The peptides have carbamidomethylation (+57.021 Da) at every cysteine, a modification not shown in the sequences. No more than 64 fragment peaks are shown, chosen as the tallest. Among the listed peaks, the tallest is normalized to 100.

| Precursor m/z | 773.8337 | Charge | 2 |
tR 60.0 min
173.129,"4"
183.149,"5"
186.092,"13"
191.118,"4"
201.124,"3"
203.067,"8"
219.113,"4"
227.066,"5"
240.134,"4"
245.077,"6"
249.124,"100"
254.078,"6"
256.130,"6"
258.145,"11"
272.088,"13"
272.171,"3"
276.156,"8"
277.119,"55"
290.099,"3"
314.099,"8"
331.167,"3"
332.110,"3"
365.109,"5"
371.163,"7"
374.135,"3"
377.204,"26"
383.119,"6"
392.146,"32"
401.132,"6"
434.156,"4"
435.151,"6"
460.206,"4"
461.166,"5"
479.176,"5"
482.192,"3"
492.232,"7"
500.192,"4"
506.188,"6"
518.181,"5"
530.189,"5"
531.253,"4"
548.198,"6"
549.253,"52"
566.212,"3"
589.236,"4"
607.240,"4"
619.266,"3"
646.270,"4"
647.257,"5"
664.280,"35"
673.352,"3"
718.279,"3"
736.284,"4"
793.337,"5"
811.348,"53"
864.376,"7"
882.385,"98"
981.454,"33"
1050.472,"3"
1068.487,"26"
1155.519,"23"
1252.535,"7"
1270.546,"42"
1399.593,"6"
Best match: FEDSSVAFDGDTEK [confident]
Modifications: none
Elemental formula: C66H95N15O28
Calculated mass: 1545.6471 Da
Precursor error: +3.7 ppm
Intensity explained: 84%
Cleavages seen: 12 of 13
Neutral mass: 1545.653 Da
Residues whose order the peaks leave open: E13-K14
Matched peaks: 249.124 -> a2, 882.385 -> y8, 277.119 -> b2, 811.348 -> y7, 549.253 -> y5, 1270.546 -> y12, 664.280 -> y6, 981.454 -> y9, 392.146 -> b3, 377.204 -> y3, 1068.487 -> y10, 1155.519 -> y11, 272.088 -> int. DSS-H2O, 258.145 -> y2-H2O, 276.156 -> y2, 203.067 -> int. DS, 314.099 -> int. EDS-H2O, 492.232 -> y4, 864.376 -> y8-H2O, 1252.535 -> y12-H2O, 548.198 -> b5-H2O, 245.077 -> int. ED, 1399.593 -> y13, 435.151 -> int. FDGD, 461.166 -> b4-H2O, 479.176 -> b4, 793.337 -> y7-H2O, 227.066 -> int. ED-H2O, 219.113 -> int. AF, 646.270 -> y6-H2O, 191.118 -> int. AF-CO, 332.110 -> int. EDS, 290.099 -> int. DSS, 374.135 -> b3-H2O, 1050.472 -> y10-H2O, 566.212 -> b5

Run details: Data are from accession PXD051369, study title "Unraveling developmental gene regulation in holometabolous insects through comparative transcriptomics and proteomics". This sample is of Bombyx mori origin. Recorded for this sample: material: whole animal; time: egg, freshly laid (white); stage: egg. Proteolytic enzyme: trypsin. These are HCD spectra acquired on Orbitrap Exploris 480.